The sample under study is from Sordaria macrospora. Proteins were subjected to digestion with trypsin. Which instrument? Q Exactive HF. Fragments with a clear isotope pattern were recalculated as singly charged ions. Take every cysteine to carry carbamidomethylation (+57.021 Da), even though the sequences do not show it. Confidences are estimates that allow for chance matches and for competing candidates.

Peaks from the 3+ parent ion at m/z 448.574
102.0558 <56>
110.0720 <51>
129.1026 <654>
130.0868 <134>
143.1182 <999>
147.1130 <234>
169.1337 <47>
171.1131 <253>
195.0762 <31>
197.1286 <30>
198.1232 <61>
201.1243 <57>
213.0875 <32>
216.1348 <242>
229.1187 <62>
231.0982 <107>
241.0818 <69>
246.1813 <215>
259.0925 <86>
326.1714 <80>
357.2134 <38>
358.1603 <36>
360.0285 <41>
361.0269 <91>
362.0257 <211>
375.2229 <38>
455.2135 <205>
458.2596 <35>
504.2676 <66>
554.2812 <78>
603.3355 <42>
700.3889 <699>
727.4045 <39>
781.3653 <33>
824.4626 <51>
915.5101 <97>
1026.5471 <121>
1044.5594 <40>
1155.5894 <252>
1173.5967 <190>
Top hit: AVEESKPVEEVK
Conf.: 99%
Mods: none; Calculated mass: 1342.6980 Da; Matched intensity: 90%; Cleavages seen: 9 of 11; Source protein: Uncharacterized protein (SMACR_03978, A0A8S9A0S3); Protein positions: 727-738; Measured neutral mass: 1342.700 Da; Order not shown by the fragments: A1-V2, S5-K6
Peak assignments:
102.0558	Imm-E
129.1026	y1-H2O
130.0868	y1-NH3
143.1182	a2
147.1130	y1
169.1337	int. PV-CO
171.1131	b2
197.1286	int. PV
198.1232	int. SK-H2O
201.1243	int. VE-CO
216.1348	int. SK
229.1187	int. VE
231.0982	int. EE-CO
241.0818	int. EE-H2O
246.1813	y2
259.0925	int. EE
326.1714	int. PVE
357.2134	y3-H2O
358.1603	int. VEE
375.2229	y3
455.2135	int. PVEE
458.2596	y8^2+
504.2676	y4
554.2812	int. PVEEV
603.3355	y5
700.3889	y6
915.5101	y8
1026.5471	y9-H2O
1044.5594	y9
1155.5894	y10-H2O
1173.5967	y10